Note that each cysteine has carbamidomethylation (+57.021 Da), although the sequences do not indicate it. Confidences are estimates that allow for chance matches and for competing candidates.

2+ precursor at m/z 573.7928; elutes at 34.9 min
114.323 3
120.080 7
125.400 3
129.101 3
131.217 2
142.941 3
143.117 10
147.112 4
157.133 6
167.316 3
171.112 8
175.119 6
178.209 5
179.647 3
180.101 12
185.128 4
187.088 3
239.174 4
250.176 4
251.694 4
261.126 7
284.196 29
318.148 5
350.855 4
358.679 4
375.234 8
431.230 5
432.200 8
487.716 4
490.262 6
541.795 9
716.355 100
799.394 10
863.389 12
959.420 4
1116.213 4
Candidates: {"GLLM[Oxidation]PEDISR": 0.99}
Molecular formula: C48H83N13O17S
Error: -3.5 ppm
Bonds covered: 6 of 9
Source protein: Glutamate synthase [NADPH] large chain (Fjoh_2161, A5FHX7)
Taxon: Flavobacterium johnsoniae
Measured neutral mass: 1145.571 Da
Order not shown by the fragments: G1-L2, P5-E6, I8-S9
What each peak is:
m/z 143.12: a2
m/z 171.11: b2
m/z 175.12: y1
m/z 261.13: int(LM[Oxidation])
m/z 284.20: b3
m/z 358.68: y6^2+
m/z 375.23: y3
m/z 431.23: b4
m/z 432.20: y7^2+
m/z 490.26: y4
m/z 541.80: parent-64^2+
m/z 716.36: y6
m/z 799.39: y7-64
m/z 863.39: y7

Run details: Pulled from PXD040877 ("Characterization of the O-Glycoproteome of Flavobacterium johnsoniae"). The sample was prepared from Flavobacterium johnsoniae UW101. Sample conditions: strain: UW101; extract: SDS-PAGE gel bands, trypsin digest. The sample was digested using trypsin. Acquisition was done on Orbitrap Fusion Lumos.